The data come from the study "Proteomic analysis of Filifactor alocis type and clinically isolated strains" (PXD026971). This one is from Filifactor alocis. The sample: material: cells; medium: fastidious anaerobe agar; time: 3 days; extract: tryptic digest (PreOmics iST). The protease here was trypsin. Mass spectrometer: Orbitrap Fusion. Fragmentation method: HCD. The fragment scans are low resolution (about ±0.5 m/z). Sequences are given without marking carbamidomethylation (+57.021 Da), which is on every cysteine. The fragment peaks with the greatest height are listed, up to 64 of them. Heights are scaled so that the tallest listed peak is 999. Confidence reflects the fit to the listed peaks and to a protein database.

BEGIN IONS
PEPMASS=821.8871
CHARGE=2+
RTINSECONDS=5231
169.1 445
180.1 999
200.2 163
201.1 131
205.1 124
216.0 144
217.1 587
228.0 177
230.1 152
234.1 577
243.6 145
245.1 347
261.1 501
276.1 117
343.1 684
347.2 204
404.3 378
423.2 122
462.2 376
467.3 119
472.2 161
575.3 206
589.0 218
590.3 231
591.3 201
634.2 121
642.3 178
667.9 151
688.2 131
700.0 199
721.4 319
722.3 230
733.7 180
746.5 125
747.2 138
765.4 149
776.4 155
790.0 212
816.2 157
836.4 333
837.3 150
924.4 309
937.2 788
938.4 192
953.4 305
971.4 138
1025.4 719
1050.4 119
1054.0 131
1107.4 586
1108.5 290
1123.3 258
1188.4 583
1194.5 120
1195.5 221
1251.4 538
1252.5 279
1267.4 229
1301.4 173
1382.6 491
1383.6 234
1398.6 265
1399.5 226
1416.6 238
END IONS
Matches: {"LM[Oxidation]MGSGLTDMWGISK": "70%", "LMM[Oxidation]GSGLTDMWGISK": "30%"}
These differ only in where the modification sits.
Protein match: Glutaconate CoA-transferase subunit A (gctA, D6GTN1)
Position in protein: 124-138
Interpreted peaks (top candidate): 216.0 y2-H2O; 234.1 y2; 261.1 b2; 347.2 y3; 404.3 y4; 575.3 b6-H2O; 590.3 y5; 688.2 b7-H2O; 721.4 y6; 765.4 y14++; 836.4 y7; 837.3 y7 isotope; 937.2 y8; 938.4 y8 isotope; 1050.4 y9; 1107.4 y10; 1108.5 y10 isotope; 1194.5 y11; 1251.4 y12; 1252.5 y12 isotope; 1382.6 y13; 1383.6 y13 isotope